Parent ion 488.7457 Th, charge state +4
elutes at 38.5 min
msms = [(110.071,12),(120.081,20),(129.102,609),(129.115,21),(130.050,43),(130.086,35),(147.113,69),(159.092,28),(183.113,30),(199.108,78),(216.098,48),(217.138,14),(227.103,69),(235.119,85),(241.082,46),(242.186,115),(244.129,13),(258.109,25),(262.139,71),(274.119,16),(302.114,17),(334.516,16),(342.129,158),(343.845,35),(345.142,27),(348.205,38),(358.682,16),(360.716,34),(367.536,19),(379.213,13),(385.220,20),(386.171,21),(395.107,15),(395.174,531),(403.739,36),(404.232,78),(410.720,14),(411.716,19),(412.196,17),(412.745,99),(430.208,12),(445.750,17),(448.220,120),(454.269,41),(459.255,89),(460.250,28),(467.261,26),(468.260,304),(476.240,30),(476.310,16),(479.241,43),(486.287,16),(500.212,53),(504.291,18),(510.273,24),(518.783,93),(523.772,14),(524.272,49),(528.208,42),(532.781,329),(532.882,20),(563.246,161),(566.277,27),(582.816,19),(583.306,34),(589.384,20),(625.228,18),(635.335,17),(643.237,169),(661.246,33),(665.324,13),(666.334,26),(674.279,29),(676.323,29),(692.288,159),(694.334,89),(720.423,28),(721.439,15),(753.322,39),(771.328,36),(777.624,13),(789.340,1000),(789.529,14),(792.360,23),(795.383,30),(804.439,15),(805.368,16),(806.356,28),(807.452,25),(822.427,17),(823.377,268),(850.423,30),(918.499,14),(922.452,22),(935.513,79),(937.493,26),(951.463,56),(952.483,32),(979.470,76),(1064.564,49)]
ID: IKPHLMSQEVPEDWDK - almost certain, 99%
Calculated mass: 1950.9509 Da
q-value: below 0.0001
From protein: Protein disulfide-isomerase (P4hb, P09103)
Organism: Mus musculus
Measured neutral mass: 1950.954 Da
Order taken from the database: I1-K2, P3-L5
Peak assignments: imm(H) = 110.071 | y1-H2O = 129.102 | y1-NH3 = 130.086 | y1 = 147.113 | imm(W) = 159.092 | internal PE-CO = 199.108 | y3-NH3 2+ = 216.098 | internal PE = 227.103 | internal PH = 235.119 | b2 = 242.186 | y2-H2O = 244.129 | internal QE = 258.109 | y2 = 262.139 | internal DW-CO = 274.119 | internal DW = 302.114 | internal PED = 342.129 | internal SQE = 345.142 | internal PHL = 348.205 | b6 2+ = 360.716 | y6-H2O 2+ = 386.171 | y6 2+ = 395.174 | b7 2+ = 404.232 | y3-H2O = 430.208 | y3 = 448.220 | b8-H2O 2+ = 459.255 | b8 2+ = 468.260 | internal PHLM = 479.241 | b9-H2O 2+ = 523.772 | b9-NH3 2+ = 524.272 | internal PEDW = 528.208 | b9 2+ = 532.781 | y4 = 563.246 | internal PHLMS = 566.277 | b5 = 589.384 | internal PEDWD = 643.237 | y5-H2O = 674.279 | y5 = 692.288 | internal PHLMSQ = 694.334 | b6 = 720.423 | y6-H2O = 771.328 | y6 = 789.340 | b7 = 807.452 | b8 = 935.513 | b9 = 1064.564

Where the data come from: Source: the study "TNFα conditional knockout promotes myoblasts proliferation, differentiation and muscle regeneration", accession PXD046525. In terms of species, the sample is from Mus musculus. Proteins were subjected to digestion with trypsin. MS/MS on Orbitrap Exploris 480, fragmentation by HCD.